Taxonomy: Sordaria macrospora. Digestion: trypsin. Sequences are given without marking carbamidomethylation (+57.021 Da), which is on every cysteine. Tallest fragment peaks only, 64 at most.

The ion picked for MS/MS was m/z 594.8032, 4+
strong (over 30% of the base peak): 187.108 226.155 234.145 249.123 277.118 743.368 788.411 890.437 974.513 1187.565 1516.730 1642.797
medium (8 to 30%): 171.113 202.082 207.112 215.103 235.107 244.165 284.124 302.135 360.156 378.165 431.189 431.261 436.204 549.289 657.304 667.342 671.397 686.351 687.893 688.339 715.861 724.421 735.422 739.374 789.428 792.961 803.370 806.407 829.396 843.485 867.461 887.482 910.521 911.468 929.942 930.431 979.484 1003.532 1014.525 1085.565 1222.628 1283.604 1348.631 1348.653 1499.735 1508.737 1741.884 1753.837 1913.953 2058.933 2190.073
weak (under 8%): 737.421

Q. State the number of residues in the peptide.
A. Residue count: 23.

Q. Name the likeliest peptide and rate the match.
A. SVFETAPKPASSGNIFGHLSDSK, high, 99%

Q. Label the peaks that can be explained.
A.
y2	234.145
y4	436.204
y5	549.289
y6	686.351
y7	743.368
y8	890.437
y9	1003.532
y13	1348.653
y15	1516.730
y17	1741.884
y19	1913.953
y21	2190.073
b2	187.108
b20++	1014.525
internal ETA-H2O	284.124
internal ETA	302.135
internal FET-H2O	360.156
internal FET	378.165

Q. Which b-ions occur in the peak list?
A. b2 and b20.

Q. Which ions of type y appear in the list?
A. y2, y4, y5, y6, y7, y8, y9, y13, y15, y17, y19 and y21.

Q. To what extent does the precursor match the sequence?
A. Referenced to the computed m/z of 594.8012, the error is +3.3 ppm.